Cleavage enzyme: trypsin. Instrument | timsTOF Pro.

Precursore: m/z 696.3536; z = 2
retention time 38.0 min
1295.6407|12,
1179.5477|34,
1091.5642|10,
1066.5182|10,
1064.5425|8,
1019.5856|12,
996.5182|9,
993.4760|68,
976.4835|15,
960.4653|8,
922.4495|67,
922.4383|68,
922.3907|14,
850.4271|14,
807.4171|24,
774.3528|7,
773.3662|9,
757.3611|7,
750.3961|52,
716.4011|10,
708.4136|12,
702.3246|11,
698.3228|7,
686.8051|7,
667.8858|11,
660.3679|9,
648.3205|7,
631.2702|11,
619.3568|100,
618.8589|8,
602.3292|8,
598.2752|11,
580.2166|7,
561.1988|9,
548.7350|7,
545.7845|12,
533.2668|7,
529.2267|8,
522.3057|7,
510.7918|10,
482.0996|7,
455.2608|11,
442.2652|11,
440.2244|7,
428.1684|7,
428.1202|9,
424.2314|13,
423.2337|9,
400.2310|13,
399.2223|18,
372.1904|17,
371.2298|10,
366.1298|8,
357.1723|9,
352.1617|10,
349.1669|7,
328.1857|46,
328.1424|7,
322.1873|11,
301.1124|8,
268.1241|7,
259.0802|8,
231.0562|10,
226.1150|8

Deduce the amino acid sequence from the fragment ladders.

The precursor is at m/z 696.3536, its charge is 2+, and its neutral mass is 1390.693 Da.

y ions, from the C-terminus, starting at water plus a proton (19.018):
y2 322.1873: +303.1695 = a gap that could be F + R
y3 423.2337: +101.0464 = T
y4 522.3057: +99.0720 = V
y5 619.3568: +97.0511 = P
y6 750.3961: +131.0393 = M
y7 807.4171: +57.0210 = G
y8 922.4495: +115.0324 = maybe D
y9 993.4760: +71.0265 = A
y? 1179.5477: +186.0717 = a gap that could be W, or A + D, or E + G
The gap from the last y ion to the whole peptide (MH+) is 212.15, which corresponds to a gap that could be L/I + V

b ions read from the N-terminal end; the starting point is a proton (1.007):
b? 328.1857: +327.1784 = an unassigned stretch
b? 399.2223: +71.0366 = A

Across the two ladders, b 328.1857 to the complement of y 1179.5477: 115.03 = D

That gives [gap 212.15]DAA[gap 115.0324]GMPVT[gap 303.1695]; these steps do not settle the rest.

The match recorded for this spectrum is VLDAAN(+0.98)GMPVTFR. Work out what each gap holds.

212.15: VL, 212.152 by calculation
115.0324: N(+0.98), 115.027 by calculation
303.1695: FR, 303.170 by calculation
Whole peptide: calculated 1390.691 Da, measured 1390.693.

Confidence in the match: 0.99
Marked peaks: 619.3568 -> y5, 993.4760 -> y9, 922.4495 -> y8, 750.3961 -> y6, 328.1857 -> b3, 1179.5477 -> y11, 807.4171 -> y7, 399.2223 -> b4, 322.1873 -> y2, 371.2298 -> a4, 423.2337 -> y3, 602.3292 -> y5-NH3, 522.3057 -> y4